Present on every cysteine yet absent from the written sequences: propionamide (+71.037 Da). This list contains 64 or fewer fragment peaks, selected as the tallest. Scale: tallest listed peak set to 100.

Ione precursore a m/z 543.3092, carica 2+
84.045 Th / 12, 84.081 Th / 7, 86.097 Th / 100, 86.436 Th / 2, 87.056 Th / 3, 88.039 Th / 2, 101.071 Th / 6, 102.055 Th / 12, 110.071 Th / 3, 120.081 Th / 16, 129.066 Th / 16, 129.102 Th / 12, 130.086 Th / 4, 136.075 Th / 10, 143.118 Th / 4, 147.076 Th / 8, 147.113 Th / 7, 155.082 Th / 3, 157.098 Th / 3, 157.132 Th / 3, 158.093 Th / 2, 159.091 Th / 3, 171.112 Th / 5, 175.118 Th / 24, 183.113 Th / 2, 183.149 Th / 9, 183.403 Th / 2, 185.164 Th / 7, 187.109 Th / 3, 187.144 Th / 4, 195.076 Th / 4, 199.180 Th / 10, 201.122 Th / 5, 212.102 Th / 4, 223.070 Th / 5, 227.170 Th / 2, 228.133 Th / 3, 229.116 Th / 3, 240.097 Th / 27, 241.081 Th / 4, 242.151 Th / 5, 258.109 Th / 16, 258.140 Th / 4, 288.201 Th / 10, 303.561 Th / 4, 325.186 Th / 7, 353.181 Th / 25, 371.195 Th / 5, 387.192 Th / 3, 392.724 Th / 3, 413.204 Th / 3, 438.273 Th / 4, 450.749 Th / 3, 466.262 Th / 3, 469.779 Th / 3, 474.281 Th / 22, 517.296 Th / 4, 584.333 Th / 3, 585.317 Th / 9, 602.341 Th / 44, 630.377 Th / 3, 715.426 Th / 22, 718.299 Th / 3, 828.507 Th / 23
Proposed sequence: EQLIQWLR, 0.99
Error: +0.8 ppm | Matched intensity: 64% | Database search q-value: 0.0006 | Source protein: Golgin A4 (GOLGA4, A0A3Q1N365) | Precursor neutral mass: 1084.604 Da | Residues whose order the peaks leave open: E1-Q2
What each peak is: 175.118 y1 | 288.201 y2 | 474.281 y3 | 602.341 y4 | 715.426 y5 | 828.507 y6 | 258.109 b2 | 371.195 b3 | 158.093 y1-NH3 | 584.333 y4-H2O | 585.317 y4-NH3 | 240.097 b2-H2O | 241.081 b2-NH3 | 353.181 b3-H2O | 466.262 b4-H2O | 102.055 a1 | 242.151 int(QL) | 84.045 imm E-H2O | 86.097 imm L/I | 101.071 imm Q | 159.091 imm W

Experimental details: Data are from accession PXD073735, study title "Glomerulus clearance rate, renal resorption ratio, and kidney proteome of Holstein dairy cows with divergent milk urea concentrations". The sample originates from Bos taurus. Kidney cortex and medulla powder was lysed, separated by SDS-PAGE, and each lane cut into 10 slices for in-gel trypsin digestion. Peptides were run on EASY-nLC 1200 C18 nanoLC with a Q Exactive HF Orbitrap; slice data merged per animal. The sample: strain: German Holstein; material: kidney cortex and medulla; medium: total mixed ration, 15% crude protein. Protein digestion was performed with trypsin. Instrument = Q Exactive HF.